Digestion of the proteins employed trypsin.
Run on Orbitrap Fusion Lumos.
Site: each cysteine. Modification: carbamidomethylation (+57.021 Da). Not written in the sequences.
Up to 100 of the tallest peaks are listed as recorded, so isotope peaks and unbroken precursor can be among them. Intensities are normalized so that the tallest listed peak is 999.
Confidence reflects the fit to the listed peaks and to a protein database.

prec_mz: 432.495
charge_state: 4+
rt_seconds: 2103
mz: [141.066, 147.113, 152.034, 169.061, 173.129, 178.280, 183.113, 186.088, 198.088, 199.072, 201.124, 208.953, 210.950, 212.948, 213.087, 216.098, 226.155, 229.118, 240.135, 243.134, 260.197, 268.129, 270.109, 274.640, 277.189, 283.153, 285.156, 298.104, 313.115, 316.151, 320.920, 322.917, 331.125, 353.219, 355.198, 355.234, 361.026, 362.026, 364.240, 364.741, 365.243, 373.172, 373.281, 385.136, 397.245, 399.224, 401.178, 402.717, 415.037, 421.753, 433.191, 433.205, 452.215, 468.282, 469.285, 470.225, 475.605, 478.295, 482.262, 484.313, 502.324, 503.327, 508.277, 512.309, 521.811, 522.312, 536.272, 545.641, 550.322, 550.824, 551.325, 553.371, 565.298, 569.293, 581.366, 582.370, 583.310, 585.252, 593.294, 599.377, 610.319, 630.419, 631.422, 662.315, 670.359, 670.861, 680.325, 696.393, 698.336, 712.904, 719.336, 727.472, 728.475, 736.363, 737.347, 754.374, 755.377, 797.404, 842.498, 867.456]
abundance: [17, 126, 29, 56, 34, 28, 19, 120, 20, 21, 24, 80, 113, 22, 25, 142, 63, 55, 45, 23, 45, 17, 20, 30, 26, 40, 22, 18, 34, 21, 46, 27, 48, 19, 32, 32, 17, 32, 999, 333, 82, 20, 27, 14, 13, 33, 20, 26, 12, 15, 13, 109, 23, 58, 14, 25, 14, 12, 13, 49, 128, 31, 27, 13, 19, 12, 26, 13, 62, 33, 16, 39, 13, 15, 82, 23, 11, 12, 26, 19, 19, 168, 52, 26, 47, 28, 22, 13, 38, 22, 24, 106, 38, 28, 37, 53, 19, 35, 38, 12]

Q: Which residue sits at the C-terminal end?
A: It is lysine (K).

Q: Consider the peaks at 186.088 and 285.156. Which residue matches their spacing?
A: The spacing of 99.068 matches valine (V), whose residue mass is 99.068.

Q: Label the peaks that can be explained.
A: 147.113 y1, 260.197 y2, 373.281 y3, 502.324 y4, 630.419 y5, 727.472 y6, 364.240 y6^2+, 842.498 y7, 421.753 y7^2+, 478.295 y8^2+, 521.811 y9^2+, 550.322 y10^2+, 186.088 b2, 285.156 b3, 484.313 y4-18, 355.234 y6-18^2+, 712.904 y13-18^2+, 169.061 b2-17, 268.129 b3-17, 482.262 b5-17, 610.319 b6-18, 754.374 b8-18, 867.456 b9-18, 173.129 SI-28 internal, 183.113 SI-18 internal, 201.124 SI internal, 213.087 DP internal, 226.155 PK internal, 229.118 ID internal, 243.134 EL internal, 316.151 SID internal, 355.198 PKE internal, 373.172 GSID internal, 468.282 PKEL internal, 470.225 DPKE internal, 581.366 PKELL internal, 364.741 y6^2+ 13C, 365.243 y6^2+ 13C2, 469.285 PKEL internal 13C, 503.327 y4 13C, 522.312 y9^2+ 13C, 550.824 y10^2+ 13C, 551.325 y10^2+ 13C2, 582.370 PKELL internal 13C, 631.422 y5 13C, 728.475 y6 13C, 755.377 b8-18 13C

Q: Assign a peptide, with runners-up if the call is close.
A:
#1 GQVLTEGSIDPKELLK - 99%